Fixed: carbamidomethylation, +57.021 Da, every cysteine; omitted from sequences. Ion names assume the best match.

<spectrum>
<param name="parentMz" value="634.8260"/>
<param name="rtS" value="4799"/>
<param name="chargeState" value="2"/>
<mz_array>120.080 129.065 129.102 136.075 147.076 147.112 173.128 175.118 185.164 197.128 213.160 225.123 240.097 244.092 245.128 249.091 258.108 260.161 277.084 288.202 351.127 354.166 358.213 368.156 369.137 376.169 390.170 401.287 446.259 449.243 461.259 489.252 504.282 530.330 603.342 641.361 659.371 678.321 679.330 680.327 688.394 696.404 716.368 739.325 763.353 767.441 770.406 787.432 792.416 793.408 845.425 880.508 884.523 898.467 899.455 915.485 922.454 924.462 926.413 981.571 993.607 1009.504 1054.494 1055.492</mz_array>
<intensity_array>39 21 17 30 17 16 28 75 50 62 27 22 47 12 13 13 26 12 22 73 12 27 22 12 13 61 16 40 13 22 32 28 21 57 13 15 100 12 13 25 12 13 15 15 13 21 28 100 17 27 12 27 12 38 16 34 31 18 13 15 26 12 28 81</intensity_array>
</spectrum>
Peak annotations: 659.371 (y5), 787.432 (y6), 175.118 (y1), 288.202 (y2), 197.128 (a2), 530.330 (y4), 401.287 (y3), 898.467 (y7-NH3), 915.485 (y7), 770.406 (y6-NH3), 354.166 (b3), 449.243 (y7-H2O++), 225.123 (b2), 641.361 (y5-H2O), 739.325 (b6)
Plausible peptides: {"[Gln->pyro-Glu]-QLEQQEEILR": "almost certain, 99%"}
Modified residues: cyclisation to pyroglutamate on the N-terminus
Theoretical neutral mass: 1267.6408 Da
Matched intensity: 39%
Bonds covered: 8 of 9
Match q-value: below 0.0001
From protein: Endoplasmic reticulum lectin 1 (ERLEC1, Q96DZ1)
Measured neutral mass: 1267.637 Da
Probably co-isolated: M[Oxidation]ELLAHLLGEK, 2+, precursor 635.35. Ions: 147.112 (y1), 277.084 (b2), 390.170 (b3), 446.259 (y4), 696.404 (y6), 767.441 (y7), 993.607 (y9)

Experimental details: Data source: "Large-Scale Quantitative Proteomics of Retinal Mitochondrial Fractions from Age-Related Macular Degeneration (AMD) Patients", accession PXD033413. Taxonomy: Homo sapiens. Experimental condition: material: retinal pigment epithelium, organelle-enriched fraction; clinical group: no AMD (Minnesota Grading System stage 1). The protein sample was treated with trypsin for digestion. Acquisition instrument: Orbitrap Fusion Lumos.